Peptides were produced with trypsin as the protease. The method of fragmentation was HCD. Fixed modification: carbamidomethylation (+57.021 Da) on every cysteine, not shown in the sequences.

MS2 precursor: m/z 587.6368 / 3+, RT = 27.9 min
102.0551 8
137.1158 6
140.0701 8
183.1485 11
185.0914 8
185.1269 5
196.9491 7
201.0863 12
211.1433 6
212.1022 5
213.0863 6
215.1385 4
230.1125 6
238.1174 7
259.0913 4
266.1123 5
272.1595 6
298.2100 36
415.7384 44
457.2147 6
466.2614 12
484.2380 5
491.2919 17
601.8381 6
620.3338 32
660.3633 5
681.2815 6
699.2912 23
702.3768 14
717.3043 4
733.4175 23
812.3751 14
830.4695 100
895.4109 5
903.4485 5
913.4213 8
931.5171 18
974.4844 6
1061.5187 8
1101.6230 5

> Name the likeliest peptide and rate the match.
1. QTAEETGLTPLETSRK (prob. 0.99)

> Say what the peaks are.
830.4695: y7; 415.7384: y7^2+; 620.3338: y5; 699.2912: b7-H2O; 733.4175: y6; 931.5171: y8; 491.2919: y4; 812.3751: b8-H2O; 201.0863: AE internal; 466.2614: y8^2+; 183.1485: PL-CO internal; 913.4213: b9-H2O; 102.0551: immonium E; 272.1595: TGL internal; 211.1433: PL internal; 213.0863: b2-NH3; 230.1125: b2; 601.8381: y11^2+; 1101.6230: y10; 212.1022: b2-H2O; 259.0913: EE internal; 215.1385: LT internal; 717.3043: b7

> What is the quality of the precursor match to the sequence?
Error -3.8 ppm vs. calculated m/z 587.6390.

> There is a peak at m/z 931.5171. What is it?
m/z 931.5171 corresponds to y8, i.e. the last 8 residues (TPLETSRK), charge 1+.